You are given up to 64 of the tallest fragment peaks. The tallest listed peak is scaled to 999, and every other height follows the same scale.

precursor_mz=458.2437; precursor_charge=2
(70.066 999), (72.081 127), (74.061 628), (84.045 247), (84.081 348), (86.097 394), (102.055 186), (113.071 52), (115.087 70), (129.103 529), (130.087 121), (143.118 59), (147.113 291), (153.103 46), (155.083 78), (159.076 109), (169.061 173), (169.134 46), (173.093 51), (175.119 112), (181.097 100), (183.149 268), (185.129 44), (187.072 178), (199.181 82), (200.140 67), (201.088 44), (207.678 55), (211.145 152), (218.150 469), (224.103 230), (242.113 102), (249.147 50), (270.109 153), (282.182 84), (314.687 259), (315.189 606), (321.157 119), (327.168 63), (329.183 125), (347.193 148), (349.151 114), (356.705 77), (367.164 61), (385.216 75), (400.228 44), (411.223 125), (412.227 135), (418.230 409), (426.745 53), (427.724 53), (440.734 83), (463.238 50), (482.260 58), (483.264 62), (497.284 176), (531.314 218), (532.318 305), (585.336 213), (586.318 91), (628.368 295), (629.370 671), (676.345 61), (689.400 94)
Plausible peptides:
  EGTPLAEAK | 0.99
Molecular formula: C39H66N10O15 | Monoisotopic mass: 914.4709 Da | Bond coverage: 7 of 8 | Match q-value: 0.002 | Observed mass: 914.473 Da
Explained peaks: y1+ 147.113; y2+ 218.150; y3+ 347.193; y4+ 418.230; y5+ 531.314; y6+ 628.368; y6++ 314.687; b2+ 187.072; y1-H2O+ 129.103; y1-NH3+ 130.087; y2-H2O+ 200.140; y3-H2O+ 329.183; b2-H2O+ 169.061; b3-H2O+ 270.109; b4-H2O+ 367.164; a1+ 102.055; a2+ 159.076; PLA internal 282.182; PLAE internal 411.223; PLAEA internal 482.260; imm. P 70.066; imm. T 74.061; imm. E-H2O 84.045; imm. K-NH3 84.081; imm. L/I 86.097

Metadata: The specimen is from Burkholderia sp. H5.7(2011). Experimental condition: strain: SRS-46; genome: SAMN08567954; material: cells; treatment: untreated (no uranium); dose: 0 µM uranium; time: 1 day; medium: 4 M medium with 0.04% yeast extract. The protein sample was treated with trypsin for digestion. The instrument used was Q Exactive.